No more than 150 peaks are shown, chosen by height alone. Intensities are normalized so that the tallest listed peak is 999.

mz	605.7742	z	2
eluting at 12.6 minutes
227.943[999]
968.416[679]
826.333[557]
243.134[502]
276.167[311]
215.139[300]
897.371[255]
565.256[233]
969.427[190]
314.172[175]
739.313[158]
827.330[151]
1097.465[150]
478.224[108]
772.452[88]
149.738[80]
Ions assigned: 276.17 = y2 | 478.22 = y4 | 565.26 = y5 | 739.31 = y6 | 826.33 = y7 | 897.37 = y8 | 968.42 = y9 | 1097.47 = y10 | 243.13 = b2 | 314.17 = b3 | 215.14 = a2 | 827.33 = y7 M+1 | 969.43 = y9 M+1
Putative peptide: LEAASC[+71.0371]SSDTR (prob. 90%)
Modified residues: propionamide on C6; Theoretical neutral mass: 1209.5296 Da; Mass error: +3.5 ppm; Bonds covered: 8 of 10; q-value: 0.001; Precursor neutral mass: 1209.534 Da; Order taken from the database: S8-D9, T10-R11

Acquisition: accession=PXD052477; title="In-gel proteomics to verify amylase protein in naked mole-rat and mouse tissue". The study covers Mus musculus and Heterocephalus glaber. The study asks how naked mole-rat hearts handle glycogen under anoxia and whether amylase protein is present in naked mole-rat and mouse organs. Heart, liver and brain homogenates from both species were separated by SDS-PAGE, and bands in the expected amylase size ranges were excised and analysed by proteomics to verify amylase. Sample details: extract: in-gel tryptic digest. The proteins were cleaved with trypsin. How were the spectra acquired? On Orbitrap Exploris 480, using HCD.